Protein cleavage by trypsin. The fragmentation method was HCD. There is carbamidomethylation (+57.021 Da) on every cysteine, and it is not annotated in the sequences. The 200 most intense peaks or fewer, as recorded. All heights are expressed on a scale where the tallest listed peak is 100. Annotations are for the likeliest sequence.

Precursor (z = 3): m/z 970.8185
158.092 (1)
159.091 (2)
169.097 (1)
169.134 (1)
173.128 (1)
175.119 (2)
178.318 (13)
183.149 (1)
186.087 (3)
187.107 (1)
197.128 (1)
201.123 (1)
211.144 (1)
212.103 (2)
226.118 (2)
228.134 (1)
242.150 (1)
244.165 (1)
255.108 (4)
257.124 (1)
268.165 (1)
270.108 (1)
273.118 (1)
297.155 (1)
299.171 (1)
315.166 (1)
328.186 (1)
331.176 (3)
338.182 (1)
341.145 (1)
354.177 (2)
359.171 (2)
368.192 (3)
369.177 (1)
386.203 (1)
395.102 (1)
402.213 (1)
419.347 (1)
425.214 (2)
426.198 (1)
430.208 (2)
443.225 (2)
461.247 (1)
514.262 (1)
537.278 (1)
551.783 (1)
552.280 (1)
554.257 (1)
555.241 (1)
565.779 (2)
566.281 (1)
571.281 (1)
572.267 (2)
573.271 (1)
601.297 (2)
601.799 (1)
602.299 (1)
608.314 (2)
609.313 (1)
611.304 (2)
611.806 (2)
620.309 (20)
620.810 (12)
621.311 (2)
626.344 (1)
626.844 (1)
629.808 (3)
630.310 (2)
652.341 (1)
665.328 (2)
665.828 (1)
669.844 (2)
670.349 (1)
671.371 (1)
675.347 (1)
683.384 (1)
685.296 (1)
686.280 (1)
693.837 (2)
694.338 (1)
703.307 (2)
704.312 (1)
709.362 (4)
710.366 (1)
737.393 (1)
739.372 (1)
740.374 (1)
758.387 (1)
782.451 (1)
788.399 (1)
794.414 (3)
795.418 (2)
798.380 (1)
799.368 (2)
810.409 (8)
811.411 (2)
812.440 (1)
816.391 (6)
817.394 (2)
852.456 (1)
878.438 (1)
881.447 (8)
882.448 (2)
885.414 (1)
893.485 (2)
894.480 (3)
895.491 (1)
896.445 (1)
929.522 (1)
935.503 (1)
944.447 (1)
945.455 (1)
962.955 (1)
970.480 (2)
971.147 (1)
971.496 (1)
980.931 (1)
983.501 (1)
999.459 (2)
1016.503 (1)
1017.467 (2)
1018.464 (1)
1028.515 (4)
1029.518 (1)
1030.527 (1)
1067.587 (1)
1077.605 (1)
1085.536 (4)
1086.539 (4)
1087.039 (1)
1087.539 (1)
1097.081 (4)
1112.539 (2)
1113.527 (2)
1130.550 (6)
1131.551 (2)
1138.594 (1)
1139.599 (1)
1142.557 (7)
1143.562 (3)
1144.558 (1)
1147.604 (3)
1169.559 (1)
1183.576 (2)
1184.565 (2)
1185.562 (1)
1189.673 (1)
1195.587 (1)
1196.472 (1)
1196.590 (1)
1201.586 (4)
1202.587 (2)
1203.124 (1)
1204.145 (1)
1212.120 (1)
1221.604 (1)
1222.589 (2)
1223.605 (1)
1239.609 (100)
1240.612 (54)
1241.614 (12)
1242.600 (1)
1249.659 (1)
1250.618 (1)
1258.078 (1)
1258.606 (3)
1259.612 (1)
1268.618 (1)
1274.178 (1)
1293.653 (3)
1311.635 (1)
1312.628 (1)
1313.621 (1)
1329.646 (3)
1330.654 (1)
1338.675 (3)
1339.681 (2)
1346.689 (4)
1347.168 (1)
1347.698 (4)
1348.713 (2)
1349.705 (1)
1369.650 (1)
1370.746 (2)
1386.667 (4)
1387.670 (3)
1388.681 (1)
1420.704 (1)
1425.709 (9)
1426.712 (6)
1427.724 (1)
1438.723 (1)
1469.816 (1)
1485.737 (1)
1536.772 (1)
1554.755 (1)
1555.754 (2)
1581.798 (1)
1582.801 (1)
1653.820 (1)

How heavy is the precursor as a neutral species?
2909.434 Da, obtained as 3 × (m/z − 1.00728).

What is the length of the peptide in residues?
It has 30 residues.

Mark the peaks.
1239.61  y12
1240.61  y12 isotope
620.31  y12^2
620.81  y12^2 isotope
1241.61  y12 2nd isotope
1425.71  y14
810.41  y7
881.45  y8
1142.56  y11
816.39  b8
1130.55  b11
1426.71  y14 isotope
1085.54  y10
255.11  b3-H2O
1028.52  y9
1201.59  b12
1386.67  b15
1086.54  y10 isotope
709.36  y6
186.09  b2
1329.65  b14
1338.68  y13
1258.61  b13
368.19  b4-H2O
1143.56  y11 isotope
1387.67  b15 isotope
882.45  y8 isotope
212.10  internal-PGG
703.31  b7
608.31  y5
430.21  internal-PGGFA
1202.59  b12 isotope
359.17  internal-PGGF
1222.59  y12-NH3
669.84  y13^2
443.23  b5
999.46  b10-H2O
1131.55  b11 isotope
621.31  y12^2 2nd isotope
799.37  b8-NH3
175.12  y1
1339.68  y13 isotope
1017.47  b10
1555.75  b17-H2O isotope
1113.53  b11-NH3
572.27  b6
817.39  b8 isotope
425.21  b5-H2O
611.30  y12-H2O^2
811.41  y7 isotope
1184.57  b12-NH3
1183.58  b12-H2O
611.81  y12-H2O^2 isotope
1112.54  b11-H2O
554.26  b6-H2O
297.16  internal-ISN-H2O
1369.65  b15-NH3
798.38  b8-H2O
158.09  a2
1330.65  b14 isotope
537.28  y4
555.24  b6-NH3
1581.80  y16
1554.76  b17-H2O
1185.56  b12-NH3 isotope
273.12  b3
670.35  y13^2 isotope
704.31  b7 isotope
685.30  b7-H2O
1427.72  y14 2nd isotope
1221.60  y12-H2O
1259.61  b13 isotope
187.11  internal-VS
686.28  b7-NH3
1312.63  b14-NH3
315.17  internal-ISN
201.12  internal-SL
788.40  a8
169.10  internal-VS-H2O
1018.46  b10 isotope
1653.82  b18-H2O
1029.52  y9 isotope
1144.56  y11 2nd isotope
1311.64  b14-H2O
369.18  b4-NH3
573.27  b6 isotope
197.13  internal-VP
242.15  internal-LAG
1087.54  y10 2nd isotope
1582.80  y16 isotope
609.31  y5 isotope
885.41  b9-H2O
299.17  internal-NLA
173.13  internal-SL-CO
169.13  internal-VP-CO
1485.74  b16
426.20  b5-NH3
710.37  y6 isotope
386.20  b4
1388.68  b15 2nd isotope
338.18  y2
257.12  internal-AGAG
1030.53  y9 2nd isotope
1313.62  b14-NH3 isotope
228.13  internal-NL

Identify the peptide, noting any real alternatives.
* NASLGEMISNLAGAGVSVPGGFATTAQAYR - 0.99
Probably mixed in: RGDIQIQGVGNLMTQMAGCCQPLPGDAIVGYITQGR, charge 4, m/z 969.48; its peaks: y4 461.25, b6 683.38, y6 737.39, y7 794.41, y8 893.49, y10 1077.61, b11 1138.59, y12 1249.66